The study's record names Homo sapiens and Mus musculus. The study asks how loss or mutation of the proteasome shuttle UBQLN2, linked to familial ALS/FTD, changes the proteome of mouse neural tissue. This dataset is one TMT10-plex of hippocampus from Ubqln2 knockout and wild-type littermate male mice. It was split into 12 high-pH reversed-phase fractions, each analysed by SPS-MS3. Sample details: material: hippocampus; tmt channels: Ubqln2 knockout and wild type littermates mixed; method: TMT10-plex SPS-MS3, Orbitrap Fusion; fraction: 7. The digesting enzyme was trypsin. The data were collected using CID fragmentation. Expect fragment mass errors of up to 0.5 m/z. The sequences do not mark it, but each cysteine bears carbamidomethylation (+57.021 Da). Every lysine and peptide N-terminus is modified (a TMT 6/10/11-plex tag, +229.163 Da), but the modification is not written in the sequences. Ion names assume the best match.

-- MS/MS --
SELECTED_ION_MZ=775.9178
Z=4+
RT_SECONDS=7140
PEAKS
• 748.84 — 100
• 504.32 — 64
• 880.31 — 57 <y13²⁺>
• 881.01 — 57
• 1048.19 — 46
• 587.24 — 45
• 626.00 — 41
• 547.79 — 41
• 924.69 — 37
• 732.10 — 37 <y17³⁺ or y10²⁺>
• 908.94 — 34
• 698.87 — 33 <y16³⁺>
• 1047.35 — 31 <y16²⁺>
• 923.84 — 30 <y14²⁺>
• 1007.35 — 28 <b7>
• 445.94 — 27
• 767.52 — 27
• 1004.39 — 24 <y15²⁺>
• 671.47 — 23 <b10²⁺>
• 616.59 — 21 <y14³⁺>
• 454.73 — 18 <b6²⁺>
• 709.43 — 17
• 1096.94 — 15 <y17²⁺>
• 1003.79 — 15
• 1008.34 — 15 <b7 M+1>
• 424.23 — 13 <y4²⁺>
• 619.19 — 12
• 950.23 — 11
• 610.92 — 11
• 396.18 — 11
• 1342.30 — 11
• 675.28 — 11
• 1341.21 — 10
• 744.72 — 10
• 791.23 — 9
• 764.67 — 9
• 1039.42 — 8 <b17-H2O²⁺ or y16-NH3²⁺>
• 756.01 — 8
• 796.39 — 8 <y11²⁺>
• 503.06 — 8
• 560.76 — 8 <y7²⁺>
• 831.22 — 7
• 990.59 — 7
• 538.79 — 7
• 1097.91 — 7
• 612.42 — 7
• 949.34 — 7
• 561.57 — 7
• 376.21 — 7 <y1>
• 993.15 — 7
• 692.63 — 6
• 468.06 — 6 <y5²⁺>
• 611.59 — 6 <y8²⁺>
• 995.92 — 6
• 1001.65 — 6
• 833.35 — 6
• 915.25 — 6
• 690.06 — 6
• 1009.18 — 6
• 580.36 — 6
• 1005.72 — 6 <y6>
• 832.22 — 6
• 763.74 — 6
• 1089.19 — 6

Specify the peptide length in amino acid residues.
Residue count: 23.

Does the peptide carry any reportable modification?
No, none.

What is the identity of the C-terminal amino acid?
Lysine, written K.

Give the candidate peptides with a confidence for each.
EFTTTVVSCSPAELQTDASGGKK (prob. 99%)

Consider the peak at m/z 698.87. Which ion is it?
You are looking at y16³⁺ at m/z 698.87, which corresponds to the last 16 residues (SCSPAELQTDASGGKK), charge 3+.